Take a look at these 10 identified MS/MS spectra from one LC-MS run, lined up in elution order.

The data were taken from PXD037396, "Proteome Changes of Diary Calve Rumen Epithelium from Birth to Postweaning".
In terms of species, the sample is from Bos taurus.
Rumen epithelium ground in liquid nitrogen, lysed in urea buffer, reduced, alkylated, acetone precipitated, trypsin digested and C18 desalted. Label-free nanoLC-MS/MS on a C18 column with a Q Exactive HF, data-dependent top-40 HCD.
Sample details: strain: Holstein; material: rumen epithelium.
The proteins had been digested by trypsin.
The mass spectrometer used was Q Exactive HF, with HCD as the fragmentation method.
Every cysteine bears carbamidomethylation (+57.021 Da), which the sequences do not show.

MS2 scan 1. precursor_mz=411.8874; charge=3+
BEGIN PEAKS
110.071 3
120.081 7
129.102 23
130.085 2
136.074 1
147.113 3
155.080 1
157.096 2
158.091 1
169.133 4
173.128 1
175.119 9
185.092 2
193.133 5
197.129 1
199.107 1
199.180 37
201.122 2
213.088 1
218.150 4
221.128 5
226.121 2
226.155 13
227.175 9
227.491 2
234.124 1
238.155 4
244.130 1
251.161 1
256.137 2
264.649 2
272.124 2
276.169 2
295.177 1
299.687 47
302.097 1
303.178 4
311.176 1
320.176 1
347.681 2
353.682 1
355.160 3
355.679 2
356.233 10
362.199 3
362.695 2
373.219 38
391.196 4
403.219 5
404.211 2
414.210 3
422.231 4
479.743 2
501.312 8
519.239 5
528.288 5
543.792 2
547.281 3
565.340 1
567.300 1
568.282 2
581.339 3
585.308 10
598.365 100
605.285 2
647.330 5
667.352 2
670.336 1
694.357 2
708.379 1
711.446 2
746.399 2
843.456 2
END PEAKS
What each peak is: 129.102 y1-H2O | 120.081 immonium F | 647.330 y6 | 519.239 y5 | 422.231 y8 2+ | 218.150 y2 | 391.196 b3 | 147.113 y1 | 843.456 y8 | 746.399 y7 | 404.211 y4 | 276.169 b2 | 543.792 y10 2+ | 479.743 y9 2+ | 130.085 y1-NH3 | 201.122 y2-NH3
Peptide candidates:
  FKDPVKDGEAK (prob. 90%)

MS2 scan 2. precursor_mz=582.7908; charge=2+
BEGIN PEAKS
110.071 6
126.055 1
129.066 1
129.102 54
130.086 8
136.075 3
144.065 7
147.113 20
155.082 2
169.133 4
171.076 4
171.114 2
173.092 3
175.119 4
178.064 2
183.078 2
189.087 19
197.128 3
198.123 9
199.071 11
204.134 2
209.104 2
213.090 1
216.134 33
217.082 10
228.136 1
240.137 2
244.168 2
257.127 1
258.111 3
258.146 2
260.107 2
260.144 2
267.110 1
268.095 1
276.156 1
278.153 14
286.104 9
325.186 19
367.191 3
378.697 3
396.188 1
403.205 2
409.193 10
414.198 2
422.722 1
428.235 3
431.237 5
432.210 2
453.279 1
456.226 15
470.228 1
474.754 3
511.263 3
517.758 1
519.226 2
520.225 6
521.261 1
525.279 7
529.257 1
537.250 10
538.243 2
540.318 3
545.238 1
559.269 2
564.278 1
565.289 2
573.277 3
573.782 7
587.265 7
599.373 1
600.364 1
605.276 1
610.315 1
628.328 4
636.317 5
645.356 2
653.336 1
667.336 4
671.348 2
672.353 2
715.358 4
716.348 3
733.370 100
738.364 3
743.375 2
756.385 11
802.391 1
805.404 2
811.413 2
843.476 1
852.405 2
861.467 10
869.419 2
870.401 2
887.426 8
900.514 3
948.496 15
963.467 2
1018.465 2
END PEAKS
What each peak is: 733.370 y6 | 129.102 y1-H2O | 216.134 internal-SK | 147.113 y1 | 189.087 a2 | 325.186 internal-PVQ | 456.226 internal-PVQM | 948.496 y8 | 278.153 y2 | 199.071 b2-H2O | 756.385 b7 | 217.082 b2 | 409.193 y3 | 861.467 y7 | 537.250 y4 | 198.123 internal-SK-H2O | 286.104 b3-H2O | 130.086 y1-NH3 | 887.426 b8 | 587.265 internal-PVQMM | 573.782 p-H2O 2+ | 525.279 y9 2+ | 520.225 y4-NH3 | 636.317 y5 | 431.237 y7 2+ | 628.328 b6 | 169.133 internal-PV-CO | 474.754 y8 2+ | 197.128 internal-PV | 716.348 y6-NH3 | 367.191 y6 2+ | 378.697 b7 2+ | 1018.465 b9 | 870.401 b8-NH3 | 260.144 y2-H2O | 869.419 b8-H2O | 260.107 internal-QM | 414.198 b4-H2O | 432.210 b4 | 529.257 b5 | 453.279 internal-KPVQ | 422.722 y7-NH3 2+ | 610.315 b6-H2O
Peptide candidates:
  DTSKPVQMMK (prob. 99%)

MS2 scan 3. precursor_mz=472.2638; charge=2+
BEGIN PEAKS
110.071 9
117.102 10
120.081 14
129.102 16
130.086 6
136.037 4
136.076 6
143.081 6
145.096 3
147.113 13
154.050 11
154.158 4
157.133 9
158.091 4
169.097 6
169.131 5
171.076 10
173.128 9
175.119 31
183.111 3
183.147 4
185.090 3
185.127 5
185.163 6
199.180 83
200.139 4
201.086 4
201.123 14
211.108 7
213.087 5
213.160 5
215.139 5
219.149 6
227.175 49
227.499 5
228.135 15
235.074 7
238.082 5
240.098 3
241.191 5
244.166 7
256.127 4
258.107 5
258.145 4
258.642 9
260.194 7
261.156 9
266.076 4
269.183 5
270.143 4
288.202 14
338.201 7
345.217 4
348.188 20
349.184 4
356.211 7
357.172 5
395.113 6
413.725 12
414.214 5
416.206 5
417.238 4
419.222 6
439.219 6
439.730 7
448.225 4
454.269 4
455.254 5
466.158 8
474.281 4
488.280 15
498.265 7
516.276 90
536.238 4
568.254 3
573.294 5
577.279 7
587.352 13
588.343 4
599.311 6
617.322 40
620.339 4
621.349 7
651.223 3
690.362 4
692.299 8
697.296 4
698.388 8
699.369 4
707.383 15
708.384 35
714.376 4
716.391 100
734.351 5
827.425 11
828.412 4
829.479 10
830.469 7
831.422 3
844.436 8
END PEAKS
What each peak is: 716.391 y6 | 175.119 y1 | 228.135 b2 | 488.280 y4 | 288.202 y2 | 587.352 y5 | 413.725 y7-H2O 2+ | 827.425 y7-NH3 | 698.388 y6-H2O | 844.436 y7 | 211.108 b2-NH3 | 439.219 b4-NH3 | 357.172 b3 | 414.214 y7-NH3 2+ | 699.369 y6-NH3 | 200.139 a2 | 417.238 y3 | 158.091 y1-NH3
Peptide candidates:
  VQEVAELR (prob. 99%)
Probable second peptide in the scan: LLVTPASGGK, 2+, precursor 471.78. Ions: 147.113 y1 | 227.175 b2 | 261.156 y3 | 348.188 y4 | 419.222 y5 | 516.276 y6 | 617.322 y7 | 829.479 y9

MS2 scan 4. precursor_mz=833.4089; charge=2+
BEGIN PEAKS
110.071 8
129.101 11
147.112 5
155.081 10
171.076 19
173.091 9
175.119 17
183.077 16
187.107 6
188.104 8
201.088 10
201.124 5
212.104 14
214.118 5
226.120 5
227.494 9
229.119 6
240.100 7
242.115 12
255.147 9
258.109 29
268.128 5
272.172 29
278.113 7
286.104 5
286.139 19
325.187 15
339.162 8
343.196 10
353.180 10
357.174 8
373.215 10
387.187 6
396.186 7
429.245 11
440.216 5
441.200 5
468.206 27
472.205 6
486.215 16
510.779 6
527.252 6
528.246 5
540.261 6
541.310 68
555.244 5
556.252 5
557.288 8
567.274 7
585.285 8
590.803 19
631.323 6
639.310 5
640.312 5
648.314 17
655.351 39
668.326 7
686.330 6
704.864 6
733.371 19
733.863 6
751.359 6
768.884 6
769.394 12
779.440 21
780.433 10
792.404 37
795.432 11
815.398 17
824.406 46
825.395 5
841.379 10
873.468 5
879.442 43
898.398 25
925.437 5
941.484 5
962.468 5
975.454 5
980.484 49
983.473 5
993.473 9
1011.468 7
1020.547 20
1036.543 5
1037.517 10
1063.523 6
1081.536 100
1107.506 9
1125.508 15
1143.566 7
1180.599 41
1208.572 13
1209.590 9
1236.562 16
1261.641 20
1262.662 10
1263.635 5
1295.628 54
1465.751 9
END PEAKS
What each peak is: 1081.536 y10 | 541.310 y5 | 1295.628 y12 | 980.484 y9 | 824.406 p-H2O 2+ | 879.442 y8 | 1180.599 y11 | 655.351 y6 | 792.404 y7 | 272.172 y2 | 258.109 b3 | 468.206 b5-H2O | 286.139 internal-GLD | 733.371 y14 2+ | 590.803 y11 2+ | 175.119 y1 | 648.314 y12 2+ | 183.077 b2-H2O | 486.215 b5 | 1125.508 b11 | 201.088 b2 | 353.180 b4-H2O | 373.215 y3 | 173.091 a2 | 993.473 b10-H2O | 255.147 y2-NH3 | 1465.751 y14 | 1107.506 b11-H2O | 557.288 a6 | 357.174 internal-AGLD | 585.285 b6 | 110.071 immonium H | 1011.468 b10 | 668.326 b7-H2O | 240.100 b3-H2O | 567.274 b6-H2O | 1063.523 y10-H2O | 768.884 y15 2+ | 229.119 internal-LD | 704.864 y13 2+ | 686.330 b7 | 962.468 y9-H2O | 201.124 internal-VT | 639.310 y12-H2O 2+ | 983.473 a10
Peptide candidates:
  EAGLDVTTSHNPATPR (prob. 99%)

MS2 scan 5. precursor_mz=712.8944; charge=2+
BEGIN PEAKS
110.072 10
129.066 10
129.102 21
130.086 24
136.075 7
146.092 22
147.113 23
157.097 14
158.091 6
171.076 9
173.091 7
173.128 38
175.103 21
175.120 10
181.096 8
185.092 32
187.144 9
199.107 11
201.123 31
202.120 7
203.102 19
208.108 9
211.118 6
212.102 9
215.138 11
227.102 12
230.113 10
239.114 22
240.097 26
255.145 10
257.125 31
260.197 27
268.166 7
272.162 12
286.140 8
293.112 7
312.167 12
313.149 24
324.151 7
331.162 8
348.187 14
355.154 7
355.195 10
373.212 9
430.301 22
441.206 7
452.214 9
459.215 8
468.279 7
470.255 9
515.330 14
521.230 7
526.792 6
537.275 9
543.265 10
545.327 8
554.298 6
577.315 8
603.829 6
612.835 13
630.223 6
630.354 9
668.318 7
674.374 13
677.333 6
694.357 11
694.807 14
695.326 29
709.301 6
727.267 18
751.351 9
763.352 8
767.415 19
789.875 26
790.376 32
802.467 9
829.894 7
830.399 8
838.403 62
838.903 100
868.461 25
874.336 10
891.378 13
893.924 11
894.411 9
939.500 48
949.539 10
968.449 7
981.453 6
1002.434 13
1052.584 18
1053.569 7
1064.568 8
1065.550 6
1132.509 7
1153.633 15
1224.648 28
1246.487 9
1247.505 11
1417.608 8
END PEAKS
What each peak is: 939.500 y9 | 173.128 a2 | 201.123 b2 | 1224.648 y12 | 868.461 y8 | 767.415 y7 | 1052.584 y10 | 1153.633 y11 | 515.330 y5 | 612.835 y12 2+ | 272.162 b3 | 175.120 y1 | 355.195 b4-H2O | 110.072 immonium H | 373.212 b4 | 630.354 y6 | 470.255 y9 2+ | 286.140 internal-DLG | 577.315 y11 2+ | 468.279 b5-H2O | 603.829 y12-H2O 2+ | 158.091 y1-NH3 | 526.792 y10 2+
Peptide candidates:
  TVATIATHDLGAVR (prob. 99%)

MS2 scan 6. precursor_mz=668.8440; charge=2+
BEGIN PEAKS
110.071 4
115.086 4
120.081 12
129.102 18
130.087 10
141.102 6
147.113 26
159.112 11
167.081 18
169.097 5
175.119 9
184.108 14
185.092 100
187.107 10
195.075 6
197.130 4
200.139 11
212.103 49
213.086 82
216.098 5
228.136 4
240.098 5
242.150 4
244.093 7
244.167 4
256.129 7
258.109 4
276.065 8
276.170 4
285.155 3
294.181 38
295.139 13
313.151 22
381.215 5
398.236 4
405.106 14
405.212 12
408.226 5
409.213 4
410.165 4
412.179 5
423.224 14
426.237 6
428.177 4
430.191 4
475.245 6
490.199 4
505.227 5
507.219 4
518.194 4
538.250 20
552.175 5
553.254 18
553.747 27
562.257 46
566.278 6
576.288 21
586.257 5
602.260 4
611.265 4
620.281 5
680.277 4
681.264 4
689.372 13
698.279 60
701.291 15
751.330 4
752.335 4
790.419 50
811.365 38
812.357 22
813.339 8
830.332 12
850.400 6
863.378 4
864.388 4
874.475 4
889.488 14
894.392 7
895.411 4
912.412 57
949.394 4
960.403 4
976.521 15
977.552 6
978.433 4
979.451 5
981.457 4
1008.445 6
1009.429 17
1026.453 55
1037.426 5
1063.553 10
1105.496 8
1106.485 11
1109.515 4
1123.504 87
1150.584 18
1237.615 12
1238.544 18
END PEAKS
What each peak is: 790.419 y6 | 576.288 y4 | 1150.584 y10 | 976.521 y8 | 889.488 y7 | 689.372 y5 | 1237.615 y11 | 159.112 a2 | 187.107 b2 | 1063.553 y9 | 175.119 y1 | 256.129 b3-H2O | 475.245 y3 | 169.097 b2-H2O | 430.191 b5-H2O
Peptide candidates:
  VSSSSVTITWNR (prob. 90%)

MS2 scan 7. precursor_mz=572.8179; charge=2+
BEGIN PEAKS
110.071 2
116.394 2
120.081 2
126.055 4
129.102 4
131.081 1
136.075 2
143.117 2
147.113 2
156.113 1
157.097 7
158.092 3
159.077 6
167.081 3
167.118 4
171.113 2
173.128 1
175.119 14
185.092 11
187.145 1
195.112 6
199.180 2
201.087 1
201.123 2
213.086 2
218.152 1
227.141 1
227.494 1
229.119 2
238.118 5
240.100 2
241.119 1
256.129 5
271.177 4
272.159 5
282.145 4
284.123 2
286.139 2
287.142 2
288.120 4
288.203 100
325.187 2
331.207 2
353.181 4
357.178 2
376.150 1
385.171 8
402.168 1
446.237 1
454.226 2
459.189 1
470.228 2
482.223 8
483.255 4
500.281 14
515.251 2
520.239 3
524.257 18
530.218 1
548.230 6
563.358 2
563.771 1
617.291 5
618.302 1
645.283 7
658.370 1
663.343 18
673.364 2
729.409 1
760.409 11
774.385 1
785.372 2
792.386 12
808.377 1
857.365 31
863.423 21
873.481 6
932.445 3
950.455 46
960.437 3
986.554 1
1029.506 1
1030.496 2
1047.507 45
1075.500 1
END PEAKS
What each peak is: 175.119 y1 | 760.409 y7 | 159.077 b2 | 873.481 y8 | 272.159 b3 | 158.092 y1-NH3 | 331.207 y3 | 673.364 y6 | 131.081 a2 | 986.554 y9 | 446.237 y4
Peptide candidates:
  SALISNLDVGR (prob. 90%)

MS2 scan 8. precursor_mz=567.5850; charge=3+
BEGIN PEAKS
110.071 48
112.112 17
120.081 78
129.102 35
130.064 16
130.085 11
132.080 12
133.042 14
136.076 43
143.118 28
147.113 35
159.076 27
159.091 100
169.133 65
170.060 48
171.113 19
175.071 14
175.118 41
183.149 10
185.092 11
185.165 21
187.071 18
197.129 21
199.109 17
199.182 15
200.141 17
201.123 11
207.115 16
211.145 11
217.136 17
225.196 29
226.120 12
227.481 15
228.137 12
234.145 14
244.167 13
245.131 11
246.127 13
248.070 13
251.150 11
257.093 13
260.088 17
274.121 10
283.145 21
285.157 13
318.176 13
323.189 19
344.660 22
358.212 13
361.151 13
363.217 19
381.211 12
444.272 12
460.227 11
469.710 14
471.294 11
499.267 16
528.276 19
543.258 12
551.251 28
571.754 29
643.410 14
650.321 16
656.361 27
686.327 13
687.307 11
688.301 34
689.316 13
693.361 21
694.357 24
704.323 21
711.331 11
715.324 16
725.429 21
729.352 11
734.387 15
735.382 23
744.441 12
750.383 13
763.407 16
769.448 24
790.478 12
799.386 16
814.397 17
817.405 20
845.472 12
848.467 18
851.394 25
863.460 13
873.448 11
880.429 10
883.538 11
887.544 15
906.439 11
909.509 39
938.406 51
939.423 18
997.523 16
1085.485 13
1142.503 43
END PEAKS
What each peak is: 159.091 immonium W | 120.081 immonium F | 938.406 y7 | 110.071 immonium H | 136.076 immonium Y | 1142.503 y9 | 175.118 y1 | 571.754 y9 2+ | 551.251 y4 | 851.394 y6 | 344.660 y5 2+ | 260.088 internal-SDG | 469.710 y7 2+ | 361.151 a3 | 246.127 a2 | 1085.485 y8 | 274.121 b2
Peptide candidates:
  WSDGLGFSYHNFDR (prob. 99%)
Probable second peptide in the scan: VKEDENVPFLLVGNK, 3+, precursor 567.65. Ions: 147.113 y1 | 318.176 y3 | 643.410 y6 | 715.324 b6 | 790.478 y7 | 814.397 b7

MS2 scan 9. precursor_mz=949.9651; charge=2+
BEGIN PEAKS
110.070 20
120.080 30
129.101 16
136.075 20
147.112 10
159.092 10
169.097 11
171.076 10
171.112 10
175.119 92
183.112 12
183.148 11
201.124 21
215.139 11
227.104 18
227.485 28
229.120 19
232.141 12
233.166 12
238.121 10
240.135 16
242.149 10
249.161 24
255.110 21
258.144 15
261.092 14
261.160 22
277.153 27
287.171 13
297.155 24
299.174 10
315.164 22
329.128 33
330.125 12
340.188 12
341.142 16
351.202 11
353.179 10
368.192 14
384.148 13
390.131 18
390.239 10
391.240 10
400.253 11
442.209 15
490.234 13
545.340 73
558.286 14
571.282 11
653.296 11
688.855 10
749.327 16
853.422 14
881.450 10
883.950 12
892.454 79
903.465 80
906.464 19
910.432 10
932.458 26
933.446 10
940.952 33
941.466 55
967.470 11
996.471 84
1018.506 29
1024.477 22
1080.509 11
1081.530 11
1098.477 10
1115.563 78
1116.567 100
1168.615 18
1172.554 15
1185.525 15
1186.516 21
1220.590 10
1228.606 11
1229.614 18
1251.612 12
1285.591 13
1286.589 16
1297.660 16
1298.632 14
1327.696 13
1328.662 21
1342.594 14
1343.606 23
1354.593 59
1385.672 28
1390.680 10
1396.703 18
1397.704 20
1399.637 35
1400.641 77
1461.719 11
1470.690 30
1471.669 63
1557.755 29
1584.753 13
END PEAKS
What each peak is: 175.119 y1 | 996.471 b10 | 903.465 y8 | 892.454 y17 2+ | 545.340 y5 | 1354.593 b13 | 941.466 p-NH3 2+ | 940.952 p-H2O 2+ | 1018.506 y9 | 1385.672 y14 | 255.110 b2-NH3 | 1328.662 y13 | 240.135 internal-SLG-H2O | 258.144 internal-SLG | 490.234 b10-NH3 2+ | 384.148 b3-NH3 | 883.950 y17-NH3 2+ | 571.282 b5 | 159.092 immonium W | 881.450 b9
Peptide candidates:
  DRELGPGGVDWGDSLGLR (prob. 90%)
Probable second peptide in the scan: GGSLLAGGGGFGGGSLYGGGGSR, 2+, precursor 949.45. Ions: 315.164 b4 | 653.296 y7 | 910.432 y10 | 1024.477 y12 | 1285.591 y15 | 1399.637 y17

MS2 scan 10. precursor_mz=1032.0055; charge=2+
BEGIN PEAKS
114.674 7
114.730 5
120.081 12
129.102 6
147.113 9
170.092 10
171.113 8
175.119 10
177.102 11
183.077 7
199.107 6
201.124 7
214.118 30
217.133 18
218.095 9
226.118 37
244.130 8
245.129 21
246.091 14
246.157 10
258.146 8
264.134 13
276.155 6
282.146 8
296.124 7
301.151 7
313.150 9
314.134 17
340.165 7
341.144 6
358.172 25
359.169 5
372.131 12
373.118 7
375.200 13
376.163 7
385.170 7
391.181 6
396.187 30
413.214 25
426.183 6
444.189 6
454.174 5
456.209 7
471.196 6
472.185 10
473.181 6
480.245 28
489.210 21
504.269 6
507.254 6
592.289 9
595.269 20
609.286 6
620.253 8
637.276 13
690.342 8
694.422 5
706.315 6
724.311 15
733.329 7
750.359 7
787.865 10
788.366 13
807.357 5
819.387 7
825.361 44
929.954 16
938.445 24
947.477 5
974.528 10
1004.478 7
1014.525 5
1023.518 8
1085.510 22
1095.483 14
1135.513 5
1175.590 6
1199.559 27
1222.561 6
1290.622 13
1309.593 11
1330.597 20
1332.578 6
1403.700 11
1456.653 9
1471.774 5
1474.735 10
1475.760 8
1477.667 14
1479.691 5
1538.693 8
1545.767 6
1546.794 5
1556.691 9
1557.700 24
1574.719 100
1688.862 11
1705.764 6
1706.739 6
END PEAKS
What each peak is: 929.954 y16 2+ | 1290.622 y10 | 120.081 immonium F | 1403.700 y11 | 177.102 a2 | 1474.735 y12 | 147.113 y1 | 244.130 y2-H2O | 690.342 y5 | 819.387 y6 | 129.102 y1-H2O | 1175.590 y9 | 391.181 y3 | 504.269 y4 | 1545.767 y13 | 947.477 y7
Peptide candidates:
  GFPTDAALDDIKEWLEDK (prob. 90%)